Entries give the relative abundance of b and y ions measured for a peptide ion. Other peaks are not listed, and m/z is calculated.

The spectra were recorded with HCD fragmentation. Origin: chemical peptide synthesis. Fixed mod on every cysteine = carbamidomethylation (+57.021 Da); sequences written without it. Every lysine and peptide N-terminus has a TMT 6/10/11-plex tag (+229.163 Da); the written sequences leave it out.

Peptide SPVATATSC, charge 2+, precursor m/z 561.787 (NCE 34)
```
{179.048, 999} [y1+]
{266.081, 679} [y2+]
{317.202, 230} [b1+]
{367.128, 80} [y3+]
{414.255, 20} [b2+]
{438.165, 20} [y4+]
{513.323, 350} [b3+]
{584.361, 599} [b4+]
{685.408, 519} [b5+]
{756.445, 519} [b6+]
{857.493, 270} [b7+]
{944.525, 70} [b8+]
```

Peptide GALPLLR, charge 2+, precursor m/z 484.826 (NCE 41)
```
{175.119, 679} [y1+]
{287.192, 50} [b1+]
{288.203, 60} [y2+]
{358.229, 330} [b2+]
{471.313, 999} [b3+]
{498.340, 140} [y4+]
{568.366, 110} [b4+]
{681.450, 270} [b5+]
{682.461, 70} [y6+]
```

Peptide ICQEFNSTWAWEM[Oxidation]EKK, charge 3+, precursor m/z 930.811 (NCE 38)
```
{343.254, 999} [b1+]
{367.270, 280} [y2++]
{376.276, 859} [y1+]
{431.792, 260} [y3++]
{503.285, 430} [b2+]
{505.309, 90} [y4++]
{631.344, 579} [b3+]
{662.870, 40} [y6++]
{698.389, 70} [y7++]
{733.534, 330} [y2+]
{760.386, 909} [b4+]
{862.576, 160} [y3+]
{885.468, 80} [y10++]
{907.455, 440} [b5+]
{1021.497, 360} [b6+]
{1080.545, 70} [y13++]
{1108.529, 200} [b7+]
{1138.654, 40} [y5+]
{1209.577, 290} [b8+]
{1395.656, 110} [b9+]
{1466.694, 130} [b10+]
```

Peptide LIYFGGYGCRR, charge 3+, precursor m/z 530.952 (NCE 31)
```
{166.114, 20} [y2++]
{175.119, 320} [y1+]
{246.129, 20} [y3++]
{274.640, 60} [y4++]
{343.254, 240} [b1+]
{356.171, 30} [y5++]
{384.682, 60} [y6++]
{413.193, 90} [y7++]
{456.338, 549} [b2+]
{486.727, 70} [y8++]
{548.272, 60} [y4+]
{568.259, 170} [y9++]
{619.402, 999} [b3+]
{624.801, 350} [y10++]
{708.868, 280} [b10++]
{766.470, 160} [b4+]
{768.357, 20} [y6+]
{823.492, 120} [b5+]
{825.378, 60} [y7+]
{880.513, 380} [b6+]
{1043.576, 20} [b7+]
{1135.510, 20} [y9+]
```